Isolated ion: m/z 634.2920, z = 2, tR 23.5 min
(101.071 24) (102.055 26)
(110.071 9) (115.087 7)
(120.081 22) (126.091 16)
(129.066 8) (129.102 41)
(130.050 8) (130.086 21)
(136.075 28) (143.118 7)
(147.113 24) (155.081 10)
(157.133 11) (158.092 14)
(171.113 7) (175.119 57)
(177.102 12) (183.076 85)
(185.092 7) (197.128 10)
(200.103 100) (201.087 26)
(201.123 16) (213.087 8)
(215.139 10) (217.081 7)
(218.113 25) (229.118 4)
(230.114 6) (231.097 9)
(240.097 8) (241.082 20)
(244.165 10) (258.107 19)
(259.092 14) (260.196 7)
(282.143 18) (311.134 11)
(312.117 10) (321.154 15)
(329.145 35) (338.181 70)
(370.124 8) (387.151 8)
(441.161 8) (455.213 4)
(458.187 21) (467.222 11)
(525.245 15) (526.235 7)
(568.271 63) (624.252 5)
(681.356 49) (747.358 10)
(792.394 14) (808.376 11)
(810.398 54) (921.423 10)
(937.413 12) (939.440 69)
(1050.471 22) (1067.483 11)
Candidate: (ac)-SAQEEITEYR, probability 99%
Formula: C53H82N14O22; Theoretical neutral mass: 1266.5728 Da; Precursor mass error: -2.7 ppm; Matched intensity: 73%; Source protein: Neurofilament heavy polypeptide (NEFH, P12036); Neutral mass: 1266.569 Da; Stretches of unproven order: none
Ion assignments: {"101.071": "imm Q", "102.055": "a1", "130.050": "b1", "136.075": "imm Y", "158.092": "y1-NH3", "175.119": "y1", "183.076": "b2-H2O", "197.128": "internal-IT-H2O", "200.103": "internal-AQ", "201.087": "b2", "213.087": "internal-TE-H2O", "215.139": "internal-IT", "230.114": "internal-QE-CO", "231.097": "internal-TE", "240.097": "internal-QE-H2O", "241.082": "internal-EE-H2O", "258.107": "internal-QE", "259.092": "internal-EE", "311.134": "b3-H2O", "312.117": "b3-NH3", "321.154": "y2-NH3", "329.145": "b3", "338.181": "y2", "387.151": "internal-QEE", "441.161": "b4-NH3", "458.187": "b4", "467.222": "y3", "525.245": "y8-H2O 2+", "568.271": "y4", "681.356": "y5", "792.394": "y6-H2O", "810.398": "y6", "921.423": "y7-H2O", "939.440": "y7", "1050.471": "y8-NH3"}

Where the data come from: The biological source of the sample is Homo sapiens. Experimental condition: run type: fraction series; material: post-mortem brain tissue; clinical group: dementia; fraction: ERLIC fraction 13. Enzymatic digestion was performed using trypsin. Fragmented by HCD.